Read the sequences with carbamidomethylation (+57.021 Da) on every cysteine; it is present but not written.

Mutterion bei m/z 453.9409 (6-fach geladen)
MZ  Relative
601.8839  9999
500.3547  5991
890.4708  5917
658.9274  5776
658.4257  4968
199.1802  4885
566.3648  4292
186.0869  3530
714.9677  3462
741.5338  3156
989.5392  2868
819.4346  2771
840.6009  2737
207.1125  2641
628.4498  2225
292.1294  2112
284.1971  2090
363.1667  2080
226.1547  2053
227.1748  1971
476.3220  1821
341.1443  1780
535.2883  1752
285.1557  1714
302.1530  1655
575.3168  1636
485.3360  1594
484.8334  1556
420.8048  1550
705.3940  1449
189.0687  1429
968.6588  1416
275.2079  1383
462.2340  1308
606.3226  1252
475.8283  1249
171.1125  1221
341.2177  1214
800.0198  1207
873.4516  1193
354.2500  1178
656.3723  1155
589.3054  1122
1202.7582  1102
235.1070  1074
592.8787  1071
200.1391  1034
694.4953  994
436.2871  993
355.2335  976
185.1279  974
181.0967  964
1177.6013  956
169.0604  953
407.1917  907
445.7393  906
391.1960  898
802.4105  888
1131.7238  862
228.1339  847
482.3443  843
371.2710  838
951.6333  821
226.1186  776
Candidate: ANVAKATYAVMGLLIAYQVLKPKKK
How sure: 99%
Chemical formula: C127H216N32O31S; Cleavages seen: 18 of 24; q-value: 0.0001; From protein: Neb-cGP, isoform A (Neb-cGP, Q9W2U8); Position in protein: 24-48; Species: Drosophila melanogaster; Residues the ladder does not order: A1-N2, A4-T7, P22-K23
Annotated peaks: 601.88 = y10 2+; 500.35 = y4; 890.47 = b9; 658.93 = y11 2+ iso1; 658.43 = y11 2+; 199.18 = int. LL-CO; 566.36 = y9 2+; 186.09 = b2; 714.97 = y12 2+; 741.53 = y6; 989.54 = b10; 819.43 = b8; 840.60 = y7; 207.11 = int. YA-CO; 628.45 = y5; 292.13 = int. YQ; 284.20 = int. GLL; 363.17 = int. AYQ; 226.15 = int. KP; 227.17 = int. LL; 476.32 = y8-NH3 2+; 285.16 = b3; 302.15 = int. AVM; 485.34 = y8 2+ iso1; 484.83 = y8 2+; 420.80 = y7 2+; 189.07 = int. MG; 968.66 = y8; 275.21 = y2; 462.23 = int. AYQV; 171.11 = int. VA; 341.22 = int. QVL; 800.02 = y14 2+; 873.45 = b9-NH3; 354.25 = int. KPK; 656.37 = b7; 589.31 = b12 2+; 1202.76 = y10; 235.11 = int. YA; 200.14 = int. AK; 185.13 = int. IA; 1177.60 = b12; 169.06 = b2-NH3; 407.19 = int. ATYA; 445.74 = b9 2+; 391.20 = int. YQV; 802.41 = b8-NH3; 1131.72 = y9; 228.13 = int. QV; 482.34 = y4-H2O; 371.27 = y6 2+; 951.63 = y8-NH3

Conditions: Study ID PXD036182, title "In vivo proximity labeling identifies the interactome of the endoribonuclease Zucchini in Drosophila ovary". In terms of species, the sample is from Drosophila melanogaster. Sample details: material: ovary; genotype: transgenic Zucchini-TurboID; treatment: bait: Zucchini-TurboID; extract: streptavidin-enriched biotinylated peptides. The enzyme used for digestion was trypsin. The instrument was Orbitrap Eclipse, and the fragmentation method was HCD.